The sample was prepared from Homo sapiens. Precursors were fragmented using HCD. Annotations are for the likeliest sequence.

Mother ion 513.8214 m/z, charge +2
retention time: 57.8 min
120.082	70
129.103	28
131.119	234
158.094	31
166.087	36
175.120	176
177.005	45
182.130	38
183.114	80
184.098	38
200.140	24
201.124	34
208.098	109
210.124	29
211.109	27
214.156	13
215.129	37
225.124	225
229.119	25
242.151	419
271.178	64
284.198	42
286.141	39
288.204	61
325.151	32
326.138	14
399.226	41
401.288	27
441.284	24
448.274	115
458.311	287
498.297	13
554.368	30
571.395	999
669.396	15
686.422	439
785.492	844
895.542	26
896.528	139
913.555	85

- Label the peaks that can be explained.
  * 175.120 = y1+ +R
* 288.204 = y2+ +L
* 401.288 = y3+ +L
* 458.311 = y4+ +G
* 571.395 = y5+ +L
* 686.422 = y6+ +D
* 785.492 = y7+ +V
* 913.555 = y8+ +Q
* 242.151 = b2+ +IQ
* 158.094 = y1-NH3+
* 271.178 = y2-NH3+
* 441.284 = y4-NH3+
* 554.368 = y5-NH3+
* 669.396 = y6-NH3+
* 895.542 = y8-H2O+
* 896.528 = y8-NH3+
* 448.274 = y8-H2O++
* 225.124 = b2-NH3+
* 214.156 = a2+
* 201.124 = internal DL-CO
* 229.119 = internal DL
* 284.198 = internal LGL
* 286.141 = internal DLG
* 399.226 = internal DLGL

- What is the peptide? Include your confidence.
  1. IQVDLGLLR, 99%

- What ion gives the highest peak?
  m/z: 571.395 | Ion: y5+ | Description: the last 5 residues (LGLLR), charge 1+

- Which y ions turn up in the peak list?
  y1, y2, y3, y4, y5, y6, y7 and y8.